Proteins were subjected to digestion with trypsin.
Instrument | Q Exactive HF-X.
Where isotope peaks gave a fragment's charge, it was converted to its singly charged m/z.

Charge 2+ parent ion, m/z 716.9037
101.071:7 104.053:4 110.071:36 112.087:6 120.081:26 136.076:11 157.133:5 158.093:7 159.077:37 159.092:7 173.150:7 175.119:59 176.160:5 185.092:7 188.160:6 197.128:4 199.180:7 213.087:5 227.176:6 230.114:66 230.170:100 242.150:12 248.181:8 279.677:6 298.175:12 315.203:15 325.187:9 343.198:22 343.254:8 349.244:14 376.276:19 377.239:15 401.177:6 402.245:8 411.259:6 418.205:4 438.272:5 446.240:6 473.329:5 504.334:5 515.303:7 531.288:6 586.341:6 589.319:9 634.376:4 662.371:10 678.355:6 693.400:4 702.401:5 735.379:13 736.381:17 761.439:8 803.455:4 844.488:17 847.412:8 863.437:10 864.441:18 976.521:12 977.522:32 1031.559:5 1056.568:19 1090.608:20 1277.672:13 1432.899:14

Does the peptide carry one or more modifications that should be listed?
Yes, the peptide is modified: a TMT 6/10/11-plex tag on the N-terminus.

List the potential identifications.
(tmt)-FPDLTVELNR (99%)

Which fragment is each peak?
112.087 is immonium R-17; 120.081 is immonium F; 158.093 is y1-17; 175.119 is y1; 230.170 is intact tag; 349.244 is a1; 377.239 is b1; 402.245 is y3; 531.288 is y4; 589.319 is b3; 702.401 is b4; 803.455 is b5; 844.488 is y7; 1031.559 is b7; 1056.568 is y9

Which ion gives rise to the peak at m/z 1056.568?
That peak, m/z 1056.568, is y9: the last 9 residues (PDLTVELNR), charge 1+.

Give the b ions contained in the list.
b1, b3, b4, b5 and b7.